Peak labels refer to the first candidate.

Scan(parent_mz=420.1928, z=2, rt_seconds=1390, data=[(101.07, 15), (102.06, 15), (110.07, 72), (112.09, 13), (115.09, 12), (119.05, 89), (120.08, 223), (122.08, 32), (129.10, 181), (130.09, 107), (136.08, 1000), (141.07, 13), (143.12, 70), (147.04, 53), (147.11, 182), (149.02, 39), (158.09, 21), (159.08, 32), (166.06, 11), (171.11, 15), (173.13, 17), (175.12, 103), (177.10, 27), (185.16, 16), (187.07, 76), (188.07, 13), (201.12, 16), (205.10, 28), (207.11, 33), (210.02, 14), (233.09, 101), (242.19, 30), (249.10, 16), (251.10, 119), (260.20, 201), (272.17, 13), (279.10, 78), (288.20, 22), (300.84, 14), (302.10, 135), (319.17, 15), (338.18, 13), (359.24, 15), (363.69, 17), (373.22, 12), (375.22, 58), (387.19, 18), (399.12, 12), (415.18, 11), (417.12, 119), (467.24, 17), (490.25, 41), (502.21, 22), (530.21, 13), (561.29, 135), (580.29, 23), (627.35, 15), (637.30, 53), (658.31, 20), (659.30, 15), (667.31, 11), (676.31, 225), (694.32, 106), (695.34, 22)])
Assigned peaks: 129.10 -> y1-18; 130.09 -> y1-17; 136.08 -> Imm-Y; 147.11 -> y1; 159.08 -> int DA-28; 187.07 -> int DA; 188.07 -> int DA 13C; 242.19 -> y2-18; 251.10 -> a2; 260.20 -> y2; 279.10 -> b2; 302.10 -> int DAD; 375.22 -> y3; 415.18 -> int ADDL; 417.12 -> int DADD; 490.25 -> y4; 561.29 -> y5; 658.31 -> y6-18; 676.31 -> y6
Proposed peptide: YDADDLK
Est. probability: 99%
Theoretical neutral mass: 838.3709 Da; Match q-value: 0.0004; Precursor neutral mass: 838.371 Da

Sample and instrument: Digestion protease: trypsin. Spectra were acquired on Q Exactive HF.